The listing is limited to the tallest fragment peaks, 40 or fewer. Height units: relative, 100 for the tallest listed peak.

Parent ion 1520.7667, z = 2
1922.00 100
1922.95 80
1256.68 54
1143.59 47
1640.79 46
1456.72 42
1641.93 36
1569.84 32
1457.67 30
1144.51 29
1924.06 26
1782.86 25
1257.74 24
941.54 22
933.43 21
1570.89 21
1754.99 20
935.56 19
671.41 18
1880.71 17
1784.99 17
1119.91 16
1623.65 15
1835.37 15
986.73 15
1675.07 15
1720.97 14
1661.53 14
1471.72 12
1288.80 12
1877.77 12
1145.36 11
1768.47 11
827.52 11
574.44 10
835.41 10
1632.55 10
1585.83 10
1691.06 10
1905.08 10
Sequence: SLENFDGAVADPALALSILSDNGVFFETK
How sure: highly likely, 90%
Monoisotopic mass: 3039.5077 Da; Explained intensity: 69%; Bonds covered: 10 of 28; Taxon: Butyrivibrio fibrisolvens; Precursor neutral mass: 3039.519 Da
Fragment assignments:
671.41 y5
827.52 y7
941.54 y8
1143.59 y10
1256.68 y11
1456.72 y13
1569.84 y14
1640.79 y15
1922.00 y18
933.43 b9
1471.72 b15
1784.99 b18
1905.08 y18-NH3
574.44 b5-NH3
1144.51 y10 isotope
1257.74 y11 isotope
1457.67 y13 isotope
1570.89 y14 isotope
1641.93 y15 isotope
1922.95 y18 isotope

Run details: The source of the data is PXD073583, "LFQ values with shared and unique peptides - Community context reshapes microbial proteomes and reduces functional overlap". Conditions of this sample: medium: YCFA medium. The proteins underwent trypsin digestion. Fragmentation technique: CID. MS2 resolution: low (0.5 m/z tolerance).